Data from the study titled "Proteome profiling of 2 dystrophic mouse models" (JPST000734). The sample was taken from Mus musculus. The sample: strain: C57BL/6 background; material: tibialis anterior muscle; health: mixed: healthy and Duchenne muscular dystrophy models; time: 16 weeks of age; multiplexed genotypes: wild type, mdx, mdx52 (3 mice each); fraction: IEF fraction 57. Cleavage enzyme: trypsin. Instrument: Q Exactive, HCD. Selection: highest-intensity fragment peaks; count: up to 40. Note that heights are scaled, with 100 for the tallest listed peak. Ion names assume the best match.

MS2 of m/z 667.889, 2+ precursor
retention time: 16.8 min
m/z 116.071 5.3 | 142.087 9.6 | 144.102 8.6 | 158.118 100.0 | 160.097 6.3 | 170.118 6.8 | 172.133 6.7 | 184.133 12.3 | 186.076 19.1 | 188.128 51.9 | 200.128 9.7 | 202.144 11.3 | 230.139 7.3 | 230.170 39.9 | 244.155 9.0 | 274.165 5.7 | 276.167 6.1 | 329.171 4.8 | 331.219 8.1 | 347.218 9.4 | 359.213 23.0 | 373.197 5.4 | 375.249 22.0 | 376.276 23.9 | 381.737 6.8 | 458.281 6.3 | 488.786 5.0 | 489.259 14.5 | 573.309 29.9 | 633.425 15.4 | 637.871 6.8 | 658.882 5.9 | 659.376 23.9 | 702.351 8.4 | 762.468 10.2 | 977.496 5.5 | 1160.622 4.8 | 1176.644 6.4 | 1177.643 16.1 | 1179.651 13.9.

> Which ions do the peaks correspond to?
  230.170 intact tag
  331.219 a1
  359.213 b1
  376.276 y1
  381.737 y4++
  458.281 b2
  488.786 y6++
  573.309 b3
  633.425 y3
  658.882 parent-H2O++
  659.376 parent-NH3++
  702.351 b4
  762.468 y4

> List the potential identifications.
[TMT6plex]-EVDETRK[TMT6plex] (confidence 95%)